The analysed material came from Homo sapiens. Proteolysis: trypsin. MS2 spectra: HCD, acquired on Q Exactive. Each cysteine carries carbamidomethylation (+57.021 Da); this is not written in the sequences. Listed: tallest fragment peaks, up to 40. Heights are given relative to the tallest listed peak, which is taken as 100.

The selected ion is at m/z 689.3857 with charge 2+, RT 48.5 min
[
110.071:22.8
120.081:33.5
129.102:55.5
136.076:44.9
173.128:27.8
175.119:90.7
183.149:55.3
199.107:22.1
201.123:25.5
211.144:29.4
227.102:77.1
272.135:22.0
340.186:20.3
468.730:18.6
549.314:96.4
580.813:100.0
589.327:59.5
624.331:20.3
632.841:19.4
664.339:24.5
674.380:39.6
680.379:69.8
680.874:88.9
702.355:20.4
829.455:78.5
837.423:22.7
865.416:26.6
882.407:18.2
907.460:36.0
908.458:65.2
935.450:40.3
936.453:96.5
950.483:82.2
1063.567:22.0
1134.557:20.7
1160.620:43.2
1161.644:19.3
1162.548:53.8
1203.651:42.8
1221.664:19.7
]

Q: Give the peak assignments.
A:
m/z 175.119: y1 +R
m/z 549.314: y4 +FLN
m/z 664.339: y5 +D
m/z 589.327: y9^2
m/z 632.841: y10^2 +S
m/z 201.123: b2 +LS
m/z 829.455: b7
m/z 1203.651: b10 +FLN
m/z 272.135: y2-NH3
m/z 950.483: y7-NH3
m/z 1063.567: y8-NH3
m/z 1160.620: y9-NH3
m/z 580.813: y9-NH3^2
m/z 624.331: y10-NH3^2
m/z 173.128: a2
m/z 680.379: p-H2O^2
m/z 680.874: p-NH3^2
m/z 183.149: internal PI-CO
m/z 211.144: internal PI
m/z 120.081: imm(F)

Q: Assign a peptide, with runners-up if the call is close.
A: LSPIFRDFLNR
Confidence in the match: 0.99
Could also be: none close

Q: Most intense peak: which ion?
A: m/z 580.813 is assigned as y9-NH3^2, that is, the last 9 residues (PIFRDFLNR), charge 2+ after loss of ammonia.